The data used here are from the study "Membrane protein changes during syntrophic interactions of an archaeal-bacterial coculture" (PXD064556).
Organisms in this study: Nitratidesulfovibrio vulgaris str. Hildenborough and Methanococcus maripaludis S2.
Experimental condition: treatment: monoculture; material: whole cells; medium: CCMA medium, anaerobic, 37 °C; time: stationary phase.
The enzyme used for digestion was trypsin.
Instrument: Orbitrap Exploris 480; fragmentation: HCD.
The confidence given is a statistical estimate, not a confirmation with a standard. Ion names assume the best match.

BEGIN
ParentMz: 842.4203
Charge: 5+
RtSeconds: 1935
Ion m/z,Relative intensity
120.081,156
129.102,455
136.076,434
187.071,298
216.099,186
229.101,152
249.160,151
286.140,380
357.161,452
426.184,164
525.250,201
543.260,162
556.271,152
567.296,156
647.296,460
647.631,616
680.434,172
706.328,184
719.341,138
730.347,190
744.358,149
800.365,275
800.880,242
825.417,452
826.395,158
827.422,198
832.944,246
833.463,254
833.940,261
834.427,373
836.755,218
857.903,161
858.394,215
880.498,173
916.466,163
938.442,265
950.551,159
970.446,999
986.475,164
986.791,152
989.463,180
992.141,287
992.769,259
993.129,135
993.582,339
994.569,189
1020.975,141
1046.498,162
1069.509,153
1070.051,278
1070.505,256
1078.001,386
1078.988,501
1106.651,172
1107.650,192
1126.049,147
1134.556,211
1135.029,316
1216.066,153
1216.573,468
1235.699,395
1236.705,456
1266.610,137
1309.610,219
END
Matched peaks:
- 136.076: imm. Y
- 187.071: b2
- 286.140: b3
- 357.161: internal-PMQ
- 543.260: internal-PMQSV
- 556.271: b6
- 567.296: y9(2+)
- 647.296: y16(3+)
- 647.631: y16(3+) 13C
- 706.328: internal-PMQSVY
- 800.365: y13(2+)
- 880.498: b9
- 938.442: y16-CH4SO(2+)
- 970.446: y16(2+)
- 993.582: b10
- 1020.975: y17(2+)
- 1078.001: y18(2+)
- 1106.651: b11
- 1107.650: b11 13C
- 1216.066: y20(2+)
- 1235.699: b12
- 1236.705: b12 13C
Rank 1: DAVAQAKPVLLEPMQSVYINTPQDYMGDGM[+15.9949]KEINNRR
Probability correct: 80%
Also possible: DAVAQAKPVLLEPMQSVYINTPQDYM[+15.9949]GDGMKEINNRR [5%]
Source protein: Elongation factor 2 (fusA, Q6LXI2)
Position in protein: 619-655